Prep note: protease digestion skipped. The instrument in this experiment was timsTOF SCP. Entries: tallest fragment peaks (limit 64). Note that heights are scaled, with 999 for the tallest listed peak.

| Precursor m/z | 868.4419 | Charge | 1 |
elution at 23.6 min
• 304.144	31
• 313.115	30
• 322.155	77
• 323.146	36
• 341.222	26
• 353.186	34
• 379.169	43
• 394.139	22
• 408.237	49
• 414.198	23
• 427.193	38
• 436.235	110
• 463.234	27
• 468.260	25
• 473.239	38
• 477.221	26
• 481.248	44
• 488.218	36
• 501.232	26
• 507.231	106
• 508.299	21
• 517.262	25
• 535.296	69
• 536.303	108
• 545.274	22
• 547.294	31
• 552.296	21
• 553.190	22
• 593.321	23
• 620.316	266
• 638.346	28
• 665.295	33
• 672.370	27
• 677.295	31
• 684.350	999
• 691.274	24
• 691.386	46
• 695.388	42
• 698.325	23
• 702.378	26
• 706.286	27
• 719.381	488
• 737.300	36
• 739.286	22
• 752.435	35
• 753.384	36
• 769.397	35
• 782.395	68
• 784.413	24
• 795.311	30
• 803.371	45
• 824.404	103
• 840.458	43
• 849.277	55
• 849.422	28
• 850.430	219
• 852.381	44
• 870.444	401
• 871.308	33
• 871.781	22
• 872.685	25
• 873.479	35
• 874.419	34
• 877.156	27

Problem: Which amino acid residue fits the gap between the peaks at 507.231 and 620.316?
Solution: Measured gap 113.085 versus residue mass 113.084: a match to leucine or isoleucine (L/I).

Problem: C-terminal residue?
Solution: Methionine, M.

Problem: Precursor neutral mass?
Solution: Neutral mass: 867.435 Da; formula: (m/z − 1.00728) × 1.

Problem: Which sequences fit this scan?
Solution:
* SPHGGALVM 99%

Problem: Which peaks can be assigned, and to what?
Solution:
* 322.16 = b3
* 323.15 = HGGA internal
* 341.22 = GALV internal
* 379.17 = b4
* 507.23 = b6
* 547.29 = y6
* 620.32 = b7
* 684.35 = y7
* 691.39 = a8
* 719.38 = b8
* 850.43 = prec-H2O